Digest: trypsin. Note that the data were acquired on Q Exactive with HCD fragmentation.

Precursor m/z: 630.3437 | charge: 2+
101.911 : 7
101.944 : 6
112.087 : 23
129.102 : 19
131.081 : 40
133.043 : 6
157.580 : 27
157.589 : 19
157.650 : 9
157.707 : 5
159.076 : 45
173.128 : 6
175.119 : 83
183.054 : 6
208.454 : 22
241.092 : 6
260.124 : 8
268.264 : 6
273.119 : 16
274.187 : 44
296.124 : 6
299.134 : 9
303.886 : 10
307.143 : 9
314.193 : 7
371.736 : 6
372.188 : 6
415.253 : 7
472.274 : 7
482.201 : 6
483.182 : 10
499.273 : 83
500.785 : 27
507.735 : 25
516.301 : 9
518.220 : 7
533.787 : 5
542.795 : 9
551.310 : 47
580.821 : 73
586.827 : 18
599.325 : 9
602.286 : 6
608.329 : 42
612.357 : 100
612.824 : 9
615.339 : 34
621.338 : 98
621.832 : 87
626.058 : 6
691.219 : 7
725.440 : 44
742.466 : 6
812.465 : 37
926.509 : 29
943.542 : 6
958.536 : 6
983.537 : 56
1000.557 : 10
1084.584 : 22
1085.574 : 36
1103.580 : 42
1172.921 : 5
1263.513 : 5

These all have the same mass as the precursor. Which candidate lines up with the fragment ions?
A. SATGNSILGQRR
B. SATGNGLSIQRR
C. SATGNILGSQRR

It's A: SATGNSILGQRR.

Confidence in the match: 0.99
Interpreted peaks: 112.087 [R-NH3 immonium], 131.081 [a2], 159.076 [b2], 175.119 [y1], 260.124 [b3], 273.119 [int TGN], 299.134 [b4-H2O], 314.193 [y2-NH3], 371.736 [y6^2+], 372.188 [int GNSI], 415.253 [y7^2+], 472.274 [y8^2+], 499.273 [y4-NH3], 500.785 [y9^2+], 516.301 [y4], 518.220 [b6], 542.795 [y10-NH3^2+], 551.310 [y10^2+], 586.827 [y11^2+], 612.357 [y5-NH3], 621.338 [parent-H2O^2+], 621.832 [parent-NH3^2+], 725.440 [y6-NH3], 742.466 [y6], 812.465 [y7-NH3], 926.509 [y8-NH3], 943.542 [y8], 983.537 [y9-NH3], 1000.557 [y9], 1084.584 [y10-NH3], 1085.574 [b11]